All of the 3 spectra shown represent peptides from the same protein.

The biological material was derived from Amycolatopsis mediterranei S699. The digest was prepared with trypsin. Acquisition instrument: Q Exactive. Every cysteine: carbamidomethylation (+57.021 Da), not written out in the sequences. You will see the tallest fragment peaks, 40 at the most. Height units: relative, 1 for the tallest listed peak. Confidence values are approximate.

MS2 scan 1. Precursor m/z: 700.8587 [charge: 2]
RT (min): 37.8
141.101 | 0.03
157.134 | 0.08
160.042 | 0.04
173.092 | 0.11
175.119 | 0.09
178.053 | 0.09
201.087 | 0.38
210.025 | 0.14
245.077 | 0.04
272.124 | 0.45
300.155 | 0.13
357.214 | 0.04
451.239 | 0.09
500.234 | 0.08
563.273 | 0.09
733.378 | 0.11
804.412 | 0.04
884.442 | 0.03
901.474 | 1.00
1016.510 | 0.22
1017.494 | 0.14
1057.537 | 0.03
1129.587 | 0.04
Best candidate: AEALDPAGLTSAER
How sure: 90%
Ions assigned: 901.47: y9, 272.12: b3, 201.09: b2, 1016.51: y10, 300.16: int. ALD, 733.38: y7, 173.09: a2, 563.27: y5, 451.24: y9++, 175.12: y1, 500.23: b5, 1129.59: y11, 804.41: y8, 884.44: y9-NH3

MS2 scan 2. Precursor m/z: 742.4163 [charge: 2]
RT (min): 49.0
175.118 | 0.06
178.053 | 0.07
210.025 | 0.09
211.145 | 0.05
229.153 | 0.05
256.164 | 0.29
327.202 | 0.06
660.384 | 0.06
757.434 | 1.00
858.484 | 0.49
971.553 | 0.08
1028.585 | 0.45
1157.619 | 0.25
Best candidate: AALAEGLTPPGFLAR
How sure: 99%
Ions assigned: 757.43: y7, 858.48: y8, 1028.59: y10, 256.16: b3, 1157.62: y11, 660.38: y6, 327.20: b4, 175.12: y1

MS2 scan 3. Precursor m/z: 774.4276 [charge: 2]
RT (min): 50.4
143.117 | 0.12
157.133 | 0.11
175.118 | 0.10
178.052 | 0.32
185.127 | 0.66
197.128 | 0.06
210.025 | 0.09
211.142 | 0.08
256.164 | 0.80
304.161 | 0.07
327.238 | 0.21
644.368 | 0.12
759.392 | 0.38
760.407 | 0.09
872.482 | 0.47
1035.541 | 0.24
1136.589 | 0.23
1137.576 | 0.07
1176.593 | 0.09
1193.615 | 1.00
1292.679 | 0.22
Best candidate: LAAVGTYLDQVIER
How sure: 99%
Ions assigned: 1193.62: y10, 256.16: b3, 185.13: b2, 872.48: y7, 759.39: y6, 1035.54: y8, 1136.59: y9, 1292.68: y11, 644.37: y5, 157.13: a2, 175.12: y1, 1176.59: y10-NH3, 304.16: y2

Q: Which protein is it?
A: DUF885 domain-containing protein (RAM_15115, A0A9R0NVR3).